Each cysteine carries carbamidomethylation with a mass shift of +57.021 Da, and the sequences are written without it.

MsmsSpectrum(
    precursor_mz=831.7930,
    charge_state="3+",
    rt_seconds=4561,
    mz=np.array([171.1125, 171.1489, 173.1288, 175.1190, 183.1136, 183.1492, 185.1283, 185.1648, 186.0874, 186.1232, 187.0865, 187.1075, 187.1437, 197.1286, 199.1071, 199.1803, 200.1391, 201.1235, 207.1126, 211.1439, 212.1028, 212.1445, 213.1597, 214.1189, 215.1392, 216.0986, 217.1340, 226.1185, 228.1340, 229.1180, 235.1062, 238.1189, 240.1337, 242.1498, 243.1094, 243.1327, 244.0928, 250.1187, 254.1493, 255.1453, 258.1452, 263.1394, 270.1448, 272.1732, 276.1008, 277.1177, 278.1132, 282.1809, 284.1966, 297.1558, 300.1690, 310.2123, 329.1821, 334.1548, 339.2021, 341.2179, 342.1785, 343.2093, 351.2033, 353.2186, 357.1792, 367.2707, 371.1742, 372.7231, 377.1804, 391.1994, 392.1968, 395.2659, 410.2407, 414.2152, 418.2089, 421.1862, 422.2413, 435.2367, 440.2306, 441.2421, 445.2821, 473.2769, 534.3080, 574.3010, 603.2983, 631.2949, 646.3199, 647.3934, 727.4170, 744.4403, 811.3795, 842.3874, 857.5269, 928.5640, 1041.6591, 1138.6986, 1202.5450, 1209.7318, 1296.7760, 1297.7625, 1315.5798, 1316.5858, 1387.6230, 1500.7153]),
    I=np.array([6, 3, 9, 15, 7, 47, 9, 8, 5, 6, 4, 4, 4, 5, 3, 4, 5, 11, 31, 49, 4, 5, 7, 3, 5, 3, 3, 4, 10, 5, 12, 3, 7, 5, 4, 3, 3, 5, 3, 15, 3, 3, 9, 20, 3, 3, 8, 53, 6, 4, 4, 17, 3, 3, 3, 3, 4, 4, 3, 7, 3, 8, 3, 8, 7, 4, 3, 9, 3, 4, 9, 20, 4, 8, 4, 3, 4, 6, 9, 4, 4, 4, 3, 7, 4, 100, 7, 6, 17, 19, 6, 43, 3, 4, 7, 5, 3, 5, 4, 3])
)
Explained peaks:
mz,ion
744.4403,y6
282.1809,internal-APL
211.1439,internal-PL
183.1492,internal-PL-CO
1138.6986,y10
207.1126,a2
421.1862,b3
272.1732,y2
928.5640,y8
310.2123,internal-PLV
857.5269,y7
175.1190,y1
255.1453,y2-NH3
235.1062,b2
201.1235,internal-SL
228.1340,internal-IN
185.1283,internal-LA
534.3080,y4
173.1288,internal-SL-CO
395.2659,internal-PLAI
418.2089,y3-NH3
185.1648,internal-LV-CO
435.2367,y3
278.1132,internal-NY
372.7231,y6^2
377.1804,internal-NYV
1296.7760,y12
647.3934,y5
213.1597,internal-LV
183.1136,internal-SL-H2O
811.3795,b6
353.2186,internal-APLA
1041.6591,y9
473.2769,internal-PLVY
250.1187,internal-NY-CO
200.1391,internal-IN-CO
727.4170,y6-NH3
1209.7318,y11
391.1994,internal-INY
187.1075,internal-VS
631.2949,b5-NH3
414.2152,internal-WIN
300.1690,internal-WI
263.1394,internal-YV
334.1548,internal-FW
Peptide call: SFWINYVSSLSAPLAIPLVYPR
Assignment confidence: 0.50
Other possibilities: SFWINYVSSISAPLAIPLVYPR, probability 0.50
Mass alone cannot separate the I and L versions.
Observed mass: 2492.357 Da

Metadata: Proteins were digested with trypsin. Ions fragmented via HCD.